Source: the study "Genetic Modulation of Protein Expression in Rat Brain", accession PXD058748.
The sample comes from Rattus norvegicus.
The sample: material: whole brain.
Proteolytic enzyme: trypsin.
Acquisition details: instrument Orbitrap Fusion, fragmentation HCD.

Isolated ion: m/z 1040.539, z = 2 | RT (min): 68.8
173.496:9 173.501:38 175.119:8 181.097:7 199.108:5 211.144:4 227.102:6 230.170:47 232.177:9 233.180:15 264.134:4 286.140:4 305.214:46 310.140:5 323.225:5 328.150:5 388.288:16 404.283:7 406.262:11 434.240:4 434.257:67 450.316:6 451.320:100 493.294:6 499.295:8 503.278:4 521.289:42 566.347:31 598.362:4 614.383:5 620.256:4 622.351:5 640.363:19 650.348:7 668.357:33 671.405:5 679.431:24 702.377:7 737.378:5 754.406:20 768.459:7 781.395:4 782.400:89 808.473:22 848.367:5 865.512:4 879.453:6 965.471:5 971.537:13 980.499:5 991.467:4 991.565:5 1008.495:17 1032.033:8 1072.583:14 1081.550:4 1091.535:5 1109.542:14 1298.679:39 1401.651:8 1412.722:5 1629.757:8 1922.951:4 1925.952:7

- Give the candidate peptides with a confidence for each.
  [TMTpro]-ESFNPETYELDK[TMTpro] [0.99]

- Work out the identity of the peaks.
  199.11: internal PE-CO; 227.10: internal PE; 305.21: whole tag; 310.14: internal PET-H2O; 328.15: internal PET; 406.26: a1+; 434.26: b1+; 451.32: y1+; 493.29: a2+; 503.28: b2-H2O+; 521.29: b2+; 566.35: y2+; 620.26: internal PETYE; 640.36: a3+; 650.35: b3-H2O+; 668.36: b3+; 679.43: y3+; 754.41: a4+; 782.40: b4+; 808.47: y4+; 879.45: b5+; 971.54: y5+; 980.50: a6+; 991.47: b6-NH3+; 1008.50: b6+; 1032.03: precursor-NH3++; 1072.58: y6+; 1081.55: a7+; 1091.54: b7-H2O+; 1109.54: b7+; 1298.68: y8+; 1401.65: b9+; 1412.72: y9+; 1629.76: b11+

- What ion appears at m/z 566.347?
  m/z 566.347 represents y2+, namely the last 2 residues (DK), charge 1+.

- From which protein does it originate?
  Selenide, water dikinase 1 (Sephs1, A6JLZ9), residues 5 to 16.

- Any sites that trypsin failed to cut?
  Zero missed sites.

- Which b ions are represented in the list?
  b1, b2, b3, b4, b5, b6, b7, b9 and b11.